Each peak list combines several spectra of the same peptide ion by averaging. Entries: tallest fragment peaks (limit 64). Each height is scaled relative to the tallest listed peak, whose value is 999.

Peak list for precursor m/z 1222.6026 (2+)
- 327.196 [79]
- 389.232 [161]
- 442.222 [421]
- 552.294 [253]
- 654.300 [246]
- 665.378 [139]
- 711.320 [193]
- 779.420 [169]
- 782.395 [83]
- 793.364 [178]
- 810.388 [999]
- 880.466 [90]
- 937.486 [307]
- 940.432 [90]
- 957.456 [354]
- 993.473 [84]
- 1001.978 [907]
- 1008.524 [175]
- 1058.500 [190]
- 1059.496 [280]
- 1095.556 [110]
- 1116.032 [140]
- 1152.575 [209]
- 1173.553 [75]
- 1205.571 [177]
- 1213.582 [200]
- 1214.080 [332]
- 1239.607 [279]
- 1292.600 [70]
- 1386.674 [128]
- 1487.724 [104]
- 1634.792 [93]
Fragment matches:
y3 +ELK: 389.232
y4 +Y: 552.294
y5 +L: 665.378
y6 +N: 779.420
y7 +T: 880.466
y8 +G: 937.486
y9 +A: 1008.524
y10 +S: 1095.556
y11 +G: 1152.575
y12 +S: 1239.607
y13 +F: 1386.674
y14 +T: 1487.724
y15 +F: 1634.792
y19++: 1001.978
y20++ +D: 1059.496
y21++ +L: 1116.032
b3 +VNL: 327.196
b4 +D: 442.222
b6 +PD: 654.300
b7 +G: 711.320
b8 +V: 810.388
b9 +F: 957.456
b10 +T: 1058.500
b11 +F: 1205.571
b12 +S: 1292.600
y19-NH3++: 993.473
b8-NH3: 793.364
b9-NH3: 940.432
a8: 782.395
precursor-H2O++: 1213.582
precursor-NH3++: 1214.080
Sequence: VNLDPDGVFTFSGSAGTNLYELK (confidence 0.99)
Modified residues: none | Monoisotopic mass: 2443.1907 Da | Bond coverage: 18 of 22 | Residues the ladder does not order: V1-N2, P5-D6, E21-K23

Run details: Sample from Zea mays. For these spectra the fragmentation method was CID.